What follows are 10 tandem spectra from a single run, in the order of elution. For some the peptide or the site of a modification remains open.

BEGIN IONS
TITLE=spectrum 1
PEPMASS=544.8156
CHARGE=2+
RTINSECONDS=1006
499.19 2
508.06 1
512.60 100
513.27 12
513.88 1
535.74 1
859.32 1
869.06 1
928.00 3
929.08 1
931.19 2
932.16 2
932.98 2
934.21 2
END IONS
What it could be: unidentified

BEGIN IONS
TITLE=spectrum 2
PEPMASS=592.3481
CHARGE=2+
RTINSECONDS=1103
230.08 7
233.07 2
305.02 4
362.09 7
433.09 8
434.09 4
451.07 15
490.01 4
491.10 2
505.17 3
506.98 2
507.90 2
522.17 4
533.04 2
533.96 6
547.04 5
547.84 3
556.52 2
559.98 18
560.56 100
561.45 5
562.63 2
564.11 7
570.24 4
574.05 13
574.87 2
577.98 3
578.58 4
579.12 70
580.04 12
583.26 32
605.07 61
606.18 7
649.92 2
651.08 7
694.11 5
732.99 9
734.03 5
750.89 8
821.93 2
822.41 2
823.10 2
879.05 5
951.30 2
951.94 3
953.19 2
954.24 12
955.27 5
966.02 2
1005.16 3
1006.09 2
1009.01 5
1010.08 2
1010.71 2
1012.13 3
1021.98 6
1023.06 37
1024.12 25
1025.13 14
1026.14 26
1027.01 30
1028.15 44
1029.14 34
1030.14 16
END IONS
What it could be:
* (tmtpro)-GAGDGAK(tmtpro) (favoured, 75%)
Interpreted peaks: 362.09 -> b1 | 433.09 -> b2 | 451.07 -> y1 | 490.01 -> b3 | 491.10 -> b3+i | 505.17 -> y2-NH3 | 522.17 -> y2 | 579.12 -> y3 | 580.04 -> y3+i | 583.26 -> precursor-H2O²⁺ | 605.07 -> b4 | 606.18 -> b4+i | 694.11 -> y4

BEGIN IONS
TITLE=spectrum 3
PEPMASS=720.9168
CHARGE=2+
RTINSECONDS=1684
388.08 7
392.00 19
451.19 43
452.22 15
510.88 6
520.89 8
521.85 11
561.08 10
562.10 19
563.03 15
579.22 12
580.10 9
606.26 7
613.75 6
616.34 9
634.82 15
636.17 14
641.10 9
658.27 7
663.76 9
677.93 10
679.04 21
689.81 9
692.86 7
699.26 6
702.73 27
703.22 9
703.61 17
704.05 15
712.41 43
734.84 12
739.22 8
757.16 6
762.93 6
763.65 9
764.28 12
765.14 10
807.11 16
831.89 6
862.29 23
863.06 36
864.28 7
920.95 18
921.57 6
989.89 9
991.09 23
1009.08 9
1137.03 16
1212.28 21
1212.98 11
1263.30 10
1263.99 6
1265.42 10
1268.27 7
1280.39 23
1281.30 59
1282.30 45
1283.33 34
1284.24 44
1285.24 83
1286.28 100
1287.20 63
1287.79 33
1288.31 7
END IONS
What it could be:
* (tmtpro)-SENGAVQK(tmtpro) (uncertain, 45%)
Interpreted peaks: 392.00 -> b1 | 451.19 -> y1 | 452.22 -> y1+i | 579.22 -> y2 | 862.29 -> b6

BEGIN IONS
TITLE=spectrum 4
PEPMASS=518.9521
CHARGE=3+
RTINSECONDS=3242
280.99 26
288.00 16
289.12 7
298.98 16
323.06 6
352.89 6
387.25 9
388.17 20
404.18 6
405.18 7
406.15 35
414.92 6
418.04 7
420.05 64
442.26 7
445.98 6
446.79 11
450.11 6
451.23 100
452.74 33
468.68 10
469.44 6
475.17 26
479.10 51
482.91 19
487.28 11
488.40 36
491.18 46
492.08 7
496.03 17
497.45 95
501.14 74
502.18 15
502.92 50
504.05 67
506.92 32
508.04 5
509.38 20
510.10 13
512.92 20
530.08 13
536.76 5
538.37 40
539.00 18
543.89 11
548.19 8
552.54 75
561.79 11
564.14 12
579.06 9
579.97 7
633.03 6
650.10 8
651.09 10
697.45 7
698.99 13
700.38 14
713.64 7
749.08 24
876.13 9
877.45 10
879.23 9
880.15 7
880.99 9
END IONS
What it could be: none found

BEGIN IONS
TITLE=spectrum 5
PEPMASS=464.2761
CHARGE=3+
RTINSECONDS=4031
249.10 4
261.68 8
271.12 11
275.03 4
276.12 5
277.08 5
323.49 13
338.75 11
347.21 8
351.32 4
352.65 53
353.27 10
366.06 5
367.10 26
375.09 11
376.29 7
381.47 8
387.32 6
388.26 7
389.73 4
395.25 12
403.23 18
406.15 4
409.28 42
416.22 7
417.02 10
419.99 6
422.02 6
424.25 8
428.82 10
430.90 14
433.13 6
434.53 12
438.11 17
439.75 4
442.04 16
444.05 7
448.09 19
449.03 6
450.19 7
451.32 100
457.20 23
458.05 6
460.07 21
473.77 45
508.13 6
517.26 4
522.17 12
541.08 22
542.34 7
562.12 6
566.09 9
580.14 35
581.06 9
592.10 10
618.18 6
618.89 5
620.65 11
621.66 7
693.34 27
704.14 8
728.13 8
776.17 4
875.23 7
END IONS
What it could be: no reliable match

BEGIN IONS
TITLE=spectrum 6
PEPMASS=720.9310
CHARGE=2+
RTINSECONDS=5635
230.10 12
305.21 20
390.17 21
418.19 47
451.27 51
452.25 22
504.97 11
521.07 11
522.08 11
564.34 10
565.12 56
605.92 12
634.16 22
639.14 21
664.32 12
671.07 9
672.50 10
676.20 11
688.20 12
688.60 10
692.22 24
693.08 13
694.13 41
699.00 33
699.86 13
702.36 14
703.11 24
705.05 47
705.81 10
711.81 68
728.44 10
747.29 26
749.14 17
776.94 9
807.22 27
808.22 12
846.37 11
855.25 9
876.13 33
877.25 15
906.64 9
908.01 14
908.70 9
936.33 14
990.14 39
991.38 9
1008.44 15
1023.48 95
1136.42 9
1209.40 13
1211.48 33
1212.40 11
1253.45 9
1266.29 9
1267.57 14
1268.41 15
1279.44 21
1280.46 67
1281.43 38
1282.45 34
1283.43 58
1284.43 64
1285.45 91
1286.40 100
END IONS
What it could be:
* (tmtpro)-ISELENK(tmtpro) (probable, 90%)
Modifications: a TMTpro tag on the N-terminus and a TMTpro tag on K7 | Elemental formula: C51[13C]14H111N11[15N]4O20 | Order not shown by the fragments: none
Interpreted peaks: 390.17 -> a1 | 418.19 -> b1 | 451.27 -> y1 | 504.97 -> b2 | 565.12 -> y2 | 634.16 -> b3 | 676.20 -> y3-H2O | 694.13 -> y3 | 711.81 -> precursor-H2O²⁺ | 747.29 -> b4 | 807.22 -> y4 | 808.22 -> y4+i | 876.13 -> b5 | 877.25 -> b5+i | 936.33 -> y5 | 990.14 -> b6 | 1023.48 -> y6

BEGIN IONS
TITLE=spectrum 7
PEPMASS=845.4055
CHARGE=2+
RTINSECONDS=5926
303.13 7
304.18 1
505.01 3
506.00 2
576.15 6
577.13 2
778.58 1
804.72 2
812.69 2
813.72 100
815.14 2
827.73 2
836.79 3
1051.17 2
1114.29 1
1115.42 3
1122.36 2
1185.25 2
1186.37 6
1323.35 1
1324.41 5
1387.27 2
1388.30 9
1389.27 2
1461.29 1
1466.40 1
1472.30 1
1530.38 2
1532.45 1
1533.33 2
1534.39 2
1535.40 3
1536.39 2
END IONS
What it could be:
* (tmtpro)-GVDM(ox)LFSDSDQR (uncertain, 55%)
Interpreted peaks: 303.13 -> y2 | 505.01 -> y4 | 576.15 -> b3 | 577.13 -> b3+i | 1387.27 -> b10

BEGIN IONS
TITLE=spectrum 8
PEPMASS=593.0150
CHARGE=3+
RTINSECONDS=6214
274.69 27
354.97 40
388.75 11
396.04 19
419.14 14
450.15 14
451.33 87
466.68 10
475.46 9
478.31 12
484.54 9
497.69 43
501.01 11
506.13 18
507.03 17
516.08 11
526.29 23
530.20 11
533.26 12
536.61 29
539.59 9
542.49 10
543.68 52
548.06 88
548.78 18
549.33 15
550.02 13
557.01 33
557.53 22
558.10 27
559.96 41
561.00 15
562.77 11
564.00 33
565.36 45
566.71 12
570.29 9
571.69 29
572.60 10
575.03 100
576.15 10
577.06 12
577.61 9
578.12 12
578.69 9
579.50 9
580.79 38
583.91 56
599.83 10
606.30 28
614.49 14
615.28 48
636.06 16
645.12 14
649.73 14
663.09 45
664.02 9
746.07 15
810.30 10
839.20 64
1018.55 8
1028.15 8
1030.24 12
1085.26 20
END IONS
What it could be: no confident match

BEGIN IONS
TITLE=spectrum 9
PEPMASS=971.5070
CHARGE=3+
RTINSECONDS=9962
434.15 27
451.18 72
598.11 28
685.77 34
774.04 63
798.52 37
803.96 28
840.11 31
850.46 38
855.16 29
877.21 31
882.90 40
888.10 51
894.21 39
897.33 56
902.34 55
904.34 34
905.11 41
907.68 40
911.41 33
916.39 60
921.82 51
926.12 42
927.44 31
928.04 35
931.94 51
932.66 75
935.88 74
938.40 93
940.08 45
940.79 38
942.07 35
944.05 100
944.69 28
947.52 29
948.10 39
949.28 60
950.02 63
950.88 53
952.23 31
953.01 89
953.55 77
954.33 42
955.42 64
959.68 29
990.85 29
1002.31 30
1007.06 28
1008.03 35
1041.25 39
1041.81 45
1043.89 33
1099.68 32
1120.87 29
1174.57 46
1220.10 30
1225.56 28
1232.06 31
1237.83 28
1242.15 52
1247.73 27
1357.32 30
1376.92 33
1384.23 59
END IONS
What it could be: no confident match

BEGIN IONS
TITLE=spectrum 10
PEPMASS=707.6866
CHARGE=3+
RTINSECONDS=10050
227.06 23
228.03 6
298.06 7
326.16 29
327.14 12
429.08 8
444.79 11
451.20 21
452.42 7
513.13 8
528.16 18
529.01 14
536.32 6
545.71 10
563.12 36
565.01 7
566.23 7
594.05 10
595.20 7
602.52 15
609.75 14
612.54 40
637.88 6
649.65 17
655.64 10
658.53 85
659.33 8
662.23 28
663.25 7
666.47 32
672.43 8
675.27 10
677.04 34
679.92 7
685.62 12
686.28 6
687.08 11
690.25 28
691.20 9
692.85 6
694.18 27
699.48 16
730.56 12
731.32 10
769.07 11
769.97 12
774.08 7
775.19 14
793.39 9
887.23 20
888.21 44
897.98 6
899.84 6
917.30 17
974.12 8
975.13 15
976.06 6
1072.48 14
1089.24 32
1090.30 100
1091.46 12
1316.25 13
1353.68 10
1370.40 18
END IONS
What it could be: unknown

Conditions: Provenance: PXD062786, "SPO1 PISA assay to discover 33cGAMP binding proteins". Derived from Bacillus phage SPO1. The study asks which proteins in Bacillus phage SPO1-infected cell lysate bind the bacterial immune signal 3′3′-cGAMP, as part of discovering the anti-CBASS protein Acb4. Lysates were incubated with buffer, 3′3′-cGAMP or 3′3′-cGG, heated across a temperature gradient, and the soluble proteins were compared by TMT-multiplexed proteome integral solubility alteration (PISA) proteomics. Sample details: material: phage-infected cell lysate; extract: soluble protein after heat treatment (PISA); multiplexed conditions: buffer control, 3′3′-cGAMP 200 µM, 3′3′-cGG 200 µM; heat gradient 48–58 °C. The protein sample was treated with trypsin for digestion. Fragmentation: CID; instrument: Orbitrap Eclipse. Fragment masses are of low resolution, good to about 0.5 m/z.